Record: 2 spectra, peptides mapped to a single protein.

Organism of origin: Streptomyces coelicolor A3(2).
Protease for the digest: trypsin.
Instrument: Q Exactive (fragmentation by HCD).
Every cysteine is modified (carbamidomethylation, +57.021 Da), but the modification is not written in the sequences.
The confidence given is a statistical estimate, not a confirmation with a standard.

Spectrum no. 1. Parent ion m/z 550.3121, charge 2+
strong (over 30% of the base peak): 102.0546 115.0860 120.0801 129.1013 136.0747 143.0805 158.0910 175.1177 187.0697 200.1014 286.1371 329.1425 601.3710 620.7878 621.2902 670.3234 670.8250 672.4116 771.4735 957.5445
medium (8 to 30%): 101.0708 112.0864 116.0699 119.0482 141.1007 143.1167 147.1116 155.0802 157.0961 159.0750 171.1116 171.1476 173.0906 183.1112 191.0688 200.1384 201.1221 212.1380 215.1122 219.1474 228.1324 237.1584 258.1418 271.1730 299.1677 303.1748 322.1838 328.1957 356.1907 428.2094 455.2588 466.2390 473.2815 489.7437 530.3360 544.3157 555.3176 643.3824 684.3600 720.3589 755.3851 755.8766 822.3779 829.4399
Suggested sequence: (carb)-VGEVAANIRK (confidence 0.85)
Explained peaks: y1 = 147.1116, y4 = 530.3360, y5 = 601.3710, y6 = 672.4116, y7 = 771.4735, y9 = 957.5445, b1 = 143.0805, b2 = 200.1014, b3 = 329.1425, b4 = 428.2094, y1-H2O = 129.1013, y6-NH3++ = 328.1957, a1 = 115.0860, GEV internal = 286.1371, ANI internal = 299.1677, VAAN internal = 356.1907, imm. E = 102.0546, imm. R-NH3 = 112.0864

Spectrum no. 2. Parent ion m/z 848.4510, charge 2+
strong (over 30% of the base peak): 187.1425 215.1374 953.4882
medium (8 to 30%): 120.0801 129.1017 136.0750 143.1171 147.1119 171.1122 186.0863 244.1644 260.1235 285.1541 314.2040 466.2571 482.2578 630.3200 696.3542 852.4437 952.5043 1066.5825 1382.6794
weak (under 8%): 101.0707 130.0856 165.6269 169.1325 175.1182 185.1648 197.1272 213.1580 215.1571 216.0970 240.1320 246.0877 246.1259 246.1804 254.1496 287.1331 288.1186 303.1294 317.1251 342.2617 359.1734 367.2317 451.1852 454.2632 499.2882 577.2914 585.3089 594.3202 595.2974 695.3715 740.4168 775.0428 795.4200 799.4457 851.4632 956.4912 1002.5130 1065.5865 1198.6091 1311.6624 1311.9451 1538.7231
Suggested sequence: TLVANMITGVTQ(deam)GYVK (confidence 0.95)
Explained peaks: y1 = 147.1119, y2 = 246.1804, y4 = 466.2571, y5 = 595.2974, y6 = 696.3542, y7 = 795.4200, y8 = 852.4437, y9 = 953.4882, y10 = 1066.5825, y12 = 1311.6624, y13 = 1382.6794, b2 = 215.1374, b3 = 314.2040, b5 = 499.2882, b6 = 630.3200, y1-H2O = 129.1017, y1-NH3 = 130.0856, b2-H2O = 197.1272, b4-H2O = 367.2317, b5-NH3 = 482.2578, a2 = 187.1425, VA-CO internal = 143.1171, VA internal = 171.1122, LV-CO internal = 185.1648, AN internal = 186.0863, LV internal = 213.1580, NM internal = 246.0877, VAN internal = 285.1541, TQ(deam)G internal = 288.1186, ANM internal = 317.1251, NMI internal = 359.1734, imm. Y = 136.0750

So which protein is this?
Large ribosomal subunit protein uL6 (rplF, P46786).

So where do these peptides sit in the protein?
TLVANMITGVTQGYVK (71-86), VGEVAANIRK (142-151).

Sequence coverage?
Coverage 15% (26/179 residues).